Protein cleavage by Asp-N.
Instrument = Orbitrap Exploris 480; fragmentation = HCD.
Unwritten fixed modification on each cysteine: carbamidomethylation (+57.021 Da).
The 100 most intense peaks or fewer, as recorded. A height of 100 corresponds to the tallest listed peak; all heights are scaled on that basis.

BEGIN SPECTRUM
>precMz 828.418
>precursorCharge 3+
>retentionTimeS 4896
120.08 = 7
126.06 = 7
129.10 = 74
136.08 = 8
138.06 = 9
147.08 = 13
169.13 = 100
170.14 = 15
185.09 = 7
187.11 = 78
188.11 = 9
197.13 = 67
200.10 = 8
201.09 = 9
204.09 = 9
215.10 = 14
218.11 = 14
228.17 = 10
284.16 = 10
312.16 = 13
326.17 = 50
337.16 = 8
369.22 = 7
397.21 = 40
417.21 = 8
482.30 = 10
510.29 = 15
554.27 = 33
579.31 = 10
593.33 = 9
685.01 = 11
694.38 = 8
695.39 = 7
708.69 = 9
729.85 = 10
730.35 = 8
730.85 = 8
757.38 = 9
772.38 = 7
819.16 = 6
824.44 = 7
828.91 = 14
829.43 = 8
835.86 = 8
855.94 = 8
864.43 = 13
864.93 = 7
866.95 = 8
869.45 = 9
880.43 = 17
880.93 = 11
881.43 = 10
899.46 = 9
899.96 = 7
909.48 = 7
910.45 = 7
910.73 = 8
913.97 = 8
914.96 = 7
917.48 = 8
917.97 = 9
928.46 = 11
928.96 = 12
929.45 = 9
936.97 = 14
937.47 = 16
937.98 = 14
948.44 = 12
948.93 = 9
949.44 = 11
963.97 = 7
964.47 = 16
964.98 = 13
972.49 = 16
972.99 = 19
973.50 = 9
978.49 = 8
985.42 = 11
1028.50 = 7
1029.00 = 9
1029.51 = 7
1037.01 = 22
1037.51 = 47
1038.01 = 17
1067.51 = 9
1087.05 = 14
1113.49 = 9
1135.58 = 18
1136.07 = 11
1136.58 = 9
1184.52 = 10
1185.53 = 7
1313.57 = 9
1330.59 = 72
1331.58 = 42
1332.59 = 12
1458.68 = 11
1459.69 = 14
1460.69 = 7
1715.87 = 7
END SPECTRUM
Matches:
  DVPVEALTTVKPYCNEIHAQAQ [90%]
Elemental formula: C108H171N29O36S | Monoisotopic mass: 2482.2162 Da | Explained intensity: 52% | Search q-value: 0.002 | Observed mass: 2482.232 Da | Peptide ends: one end was not made by the enzyme
Labelled peaks:
147.08,y1 +Q
218.11,y2 +A
417.21,y4 +AQ
554.27,y5 +H
1330.59,y11
1458.68,y12 +K
729.85,y12^2+
880.43,y15^2+ +TTV
936.97,y16^2+ +L
972.49,y17^2+ +A
1037.01,y18^2+ +E
215.10,b2 +DV
312.16,b3 +P
200.10,y2-18
201.09,y2-17
1313.57,y11-17
928.46,y16-17^2+
963.97,y17-17^2+
187.11,a2
284.16,a3
326.17,internal PVE
337.16,internal HAQ
397.21,internal PVEA
510.29,internal PVEAL
136.08,imm. Y
188.11,a2 iso1
880.93,y15^2+ iso1
881.43,y15^2+ iso2
928.96,y16-17^2+ iso1
929.45,y16-17^2+ iso2
937.47,y16^2+ iso1
937.98,y16^2+ iso2
964.47,y17-17^2+ iso1
964.98,y17-17^2+ iso2
972.99,y17^2+ iso1
973.50,y17^2+ iso2
1037.51,y18^2+ iso1
1038.01,y18^2+ iso2
1331.58,y11 iso1
1332.59,y11 iso2
1459.69,y12 iso1
1460.69,y12 iso2